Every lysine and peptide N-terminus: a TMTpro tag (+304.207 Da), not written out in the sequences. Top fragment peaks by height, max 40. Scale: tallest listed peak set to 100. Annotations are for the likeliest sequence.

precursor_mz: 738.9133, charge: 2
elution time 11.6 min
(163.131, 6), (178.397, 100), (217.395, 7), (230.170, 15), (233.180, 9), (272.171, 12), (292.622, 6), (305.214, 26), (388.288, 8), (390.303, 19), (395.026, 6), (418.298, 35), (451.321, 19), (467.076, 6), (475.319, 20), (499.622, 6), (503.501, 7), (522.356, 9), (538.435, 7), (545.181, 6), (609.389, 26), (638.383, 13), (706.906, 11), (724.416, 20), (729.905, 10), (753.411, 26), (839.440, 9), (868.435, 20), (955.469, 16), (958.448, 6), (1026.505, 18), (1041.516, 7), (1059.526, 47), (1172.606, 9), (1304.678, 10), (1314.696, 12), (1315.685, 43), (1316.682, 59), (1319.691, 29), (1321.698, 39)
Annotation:
451.321  y1
522.356  y2
609.389  y3
724.416  y4
839.440  y5
1059.526  y7
418.298  b1
475.319  b2
638.383  b3
753.411  b4
868.435  b5
955.469  b6
1026.505  b7
1041.516  y7-H2O
390.303  a1
729.905  p-H2O^2
305.214  intact tag
Putative IDs: {"IGYDDSAK": 0.99}
Mods: only the fixed ones | Molecular formula: C53[13C]14H107N11[15N]4O21 | Calculated monoisotopic mass: 1475.8117 Da | Precursor error: +0.2 ppm | Cleavages seen: 7 of 7 | Neutral mass: 1475.812 Da | Residues whose order the peaks leave open: none

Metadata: The analysed material came from Saccharomyces cerevisiae. Conditions of this sample: strain: W303; material: cells; genotype: wild type; medium: YEPD (yeast extract, peptone, glucose); method: TMT isobaric labelling. The peptides come from proteins digested with trypsin. Dissociation method: HCD.